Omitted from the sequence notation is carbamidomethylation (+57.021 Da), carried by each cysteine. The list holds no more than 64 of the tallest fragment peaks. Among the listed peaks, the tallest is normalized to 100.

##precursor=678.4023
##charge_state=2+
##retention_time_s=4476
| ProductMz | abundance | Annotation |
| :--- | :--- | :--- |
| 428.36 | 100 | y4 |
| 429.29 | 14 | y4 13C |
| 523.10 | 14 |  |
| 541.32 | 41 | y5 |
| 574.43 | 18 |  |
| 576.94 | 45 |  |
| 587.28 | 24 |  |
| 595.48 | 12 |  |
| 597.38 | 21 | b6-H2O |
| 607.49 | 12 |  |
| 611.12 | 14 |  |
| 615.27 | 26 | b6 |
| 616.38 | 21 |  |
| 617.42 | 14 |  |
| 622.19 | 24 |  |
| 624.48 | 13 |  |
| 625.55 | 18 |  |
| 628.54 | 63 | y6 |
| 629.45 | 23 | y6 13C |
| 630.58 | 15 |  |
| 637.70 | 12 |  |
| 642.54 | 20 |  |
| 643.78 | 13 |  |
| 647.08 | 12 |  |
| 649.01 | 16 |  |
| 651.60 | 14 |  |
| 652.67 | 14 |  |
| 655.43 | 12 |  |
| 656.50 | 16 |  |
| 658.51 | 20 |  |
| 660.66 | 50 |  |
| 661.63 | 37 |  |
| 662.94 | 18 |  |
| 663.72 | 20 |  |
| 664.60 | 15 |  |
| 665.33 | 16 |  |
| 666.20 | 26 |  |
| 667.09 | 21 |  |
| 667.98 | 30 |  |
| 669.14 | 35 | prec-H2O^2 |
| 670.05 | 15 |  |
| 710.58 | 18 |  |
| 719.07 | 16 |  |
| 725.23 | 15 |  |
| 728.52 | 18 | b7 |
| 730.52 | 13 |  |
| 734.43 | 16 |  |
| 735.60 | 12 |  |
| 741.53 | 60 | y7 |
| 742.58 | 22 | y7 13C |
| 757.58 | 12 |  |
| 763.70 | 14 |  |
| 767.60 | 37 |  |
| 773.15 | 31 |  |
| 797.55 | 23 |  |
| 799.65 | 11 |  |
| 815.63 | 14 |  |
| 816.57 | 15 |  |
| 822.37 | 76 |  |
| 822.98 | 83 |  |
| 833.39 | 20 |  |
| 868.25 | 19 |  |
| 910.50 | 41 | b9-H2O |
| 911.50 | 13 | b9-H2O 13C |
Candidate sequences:
1. ASLDDILSIPLAK (highly likely)
Calculated monoisotopic mass: 1354.7708 Da
Precursor mass error: +14.2 ppm
Share of listed intensity explained: 31%
Backbone bonds with an ion: 4 of 12
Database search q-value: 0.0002
Order not fixed by the main ion series: A1-I6, P10-K13

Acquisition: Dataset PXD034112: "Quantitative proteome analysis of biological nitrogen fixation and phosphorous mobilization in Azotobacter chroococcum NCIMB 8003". Sample conditions: organism: Azotobacter chroococcum; strain: NCIMB 8003; material: cells. Digestion of the proteins employed trypsin. Instrument: Orbitrap Fusion (fragmentation by CID). Fragment masses are of low resolution, good to about 0.5 m/z.